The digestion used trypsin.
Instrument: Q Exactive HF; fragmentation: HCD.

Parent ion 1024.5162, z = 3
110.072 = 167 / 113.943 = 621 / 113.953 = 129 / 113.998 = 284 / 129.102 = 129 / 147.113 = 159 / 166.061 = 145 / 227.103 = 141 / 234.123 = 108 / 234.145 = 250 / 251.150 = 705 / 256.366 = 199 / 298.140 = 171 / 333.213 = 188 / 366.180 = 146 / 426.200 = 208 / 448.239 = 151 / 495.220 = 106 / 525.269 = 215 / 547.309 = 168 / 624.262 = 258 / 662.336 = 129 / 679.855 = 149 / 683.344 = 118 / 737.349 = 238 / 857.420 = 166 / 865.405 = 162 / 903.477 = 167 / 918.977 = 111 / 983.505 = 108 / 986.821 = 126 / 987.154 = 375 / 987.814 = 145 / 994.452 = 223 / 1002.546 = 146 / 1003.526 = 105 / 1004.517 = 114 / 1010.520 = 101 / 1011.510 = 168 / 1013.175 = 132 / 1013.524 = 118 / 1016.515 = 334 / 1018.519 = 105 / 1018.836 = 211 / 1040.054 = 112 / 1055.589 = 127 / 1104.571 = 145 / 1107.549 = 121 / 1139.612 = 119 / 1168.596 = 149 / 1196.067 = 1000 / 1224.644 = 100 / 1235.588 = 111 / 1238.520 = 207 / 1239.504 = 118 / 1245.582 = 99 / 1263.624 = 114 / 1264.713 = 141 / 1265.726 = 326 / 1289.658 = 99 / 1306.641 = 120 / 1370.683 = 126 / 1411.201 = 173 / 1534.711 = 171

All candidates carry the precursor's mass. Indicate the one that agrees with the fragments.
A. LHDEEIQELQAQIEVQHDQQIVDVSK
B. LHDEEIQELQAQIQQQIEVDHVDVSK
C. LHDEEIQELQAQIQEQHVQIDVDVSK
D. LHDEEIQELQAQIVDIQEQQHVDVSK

LHDEEIQELQAQIQEQHVQIDVDVSK, choice C.

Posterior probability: 99%
Ion assignments: 110.072 is imm(H) | 129.102 is y1-H2O | 147.113 is y1 | 234.145 is y2 | 251.150 is b2 | 333.213 is y3 | 366.180 is b3 | 448.239 is y4 | 495.220 is b4 | 547.309 is y5 | 624.262 is b5 | 662.336 is y6 | 737.349 is b6 | 865.405 is b7 | 903.477 is y8 | 918.977 is y16++ | 986.821 is y25+++ | 987.154 is y25+++ isotope | 994.452 is b8 | 1002.546 is y9 | 1018.519 is precursor-H2O+++ | 1018.836 is precursor-NH3+++ | 1139.612 is y10 | 1224.644 is y21++ | 1235.588 is b10 | 1306.641 is b11 | 1411.201 is y24++